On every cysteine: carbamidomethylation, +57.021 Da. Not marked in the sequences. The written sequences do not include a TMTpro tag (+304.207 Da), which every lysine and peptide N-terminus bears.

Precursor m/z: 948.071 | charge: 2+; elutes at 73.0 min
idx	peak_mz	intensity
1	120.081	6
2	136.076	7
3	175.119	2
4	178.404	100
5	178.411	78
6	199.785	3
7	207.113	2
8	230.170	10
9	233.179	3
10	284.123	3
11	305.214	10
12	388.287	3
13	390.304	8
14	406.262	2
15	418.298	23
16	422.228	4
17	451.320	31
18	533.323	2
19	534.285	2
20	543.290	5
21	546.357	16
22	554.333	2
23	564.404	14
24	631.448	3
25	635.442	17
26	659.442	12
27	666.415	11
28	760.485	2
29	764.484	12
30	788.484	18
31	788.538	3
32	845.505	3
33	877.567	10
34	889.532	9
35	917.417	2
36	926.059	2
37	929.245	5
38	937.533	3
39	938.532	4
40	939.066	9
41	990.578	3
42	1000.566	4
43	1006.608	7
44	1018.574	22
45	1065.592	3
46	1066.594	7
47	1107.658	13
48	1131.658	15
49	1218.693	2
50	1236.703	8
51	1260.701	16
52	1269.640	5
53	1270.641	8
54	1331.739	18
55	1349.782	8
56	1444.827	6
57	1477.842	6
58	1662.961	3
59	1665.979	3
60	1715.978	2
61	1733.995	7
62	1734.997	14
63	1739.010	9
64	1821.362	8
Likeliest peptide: LQLETEIEALK
Assignment confidence: 0.99
Modified residues: only the fixed ones; Chemical formula: C73[13C]14H149N15[15N]4O26; Bonds covered: 10 of 10; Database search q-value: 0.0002; Observed mass: 1894.127 Da
Peak labels:
451.320 y1
418.298 b1
1018.574 b6
788.484 b4
1331.739 b9
635.442 y3
1260.701 b8
546.357 b2
1131.658 b7
564.404 y2
1107.658 y7
764.484 y4
659.442 b3
305.214 intact tag
877.567 y5
889.532 b5
939.066 parent-H2O^2+
1236.703 y8
1349.782 y9
390.304 a1
1006.608 y6
1477.842 y10
1444.827 b10
1000.566 b6-H2O
631.448 a3
990.578 a6
1218.693 y8-H2O
554.333 y7^2+
760.485 a4

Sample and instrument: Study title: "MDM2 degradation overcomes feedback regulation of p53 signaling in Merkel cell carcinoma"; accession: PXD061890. Sampled organism(s): Homo sapiens. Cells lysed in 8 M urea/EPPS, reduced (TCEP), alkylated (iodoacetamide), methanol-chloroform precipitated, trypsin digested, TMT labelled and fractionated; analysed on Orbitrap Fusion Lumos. The protease here was trypsin. Instrument = Orbitrap Fusion Lumos; fragmentation = HCD.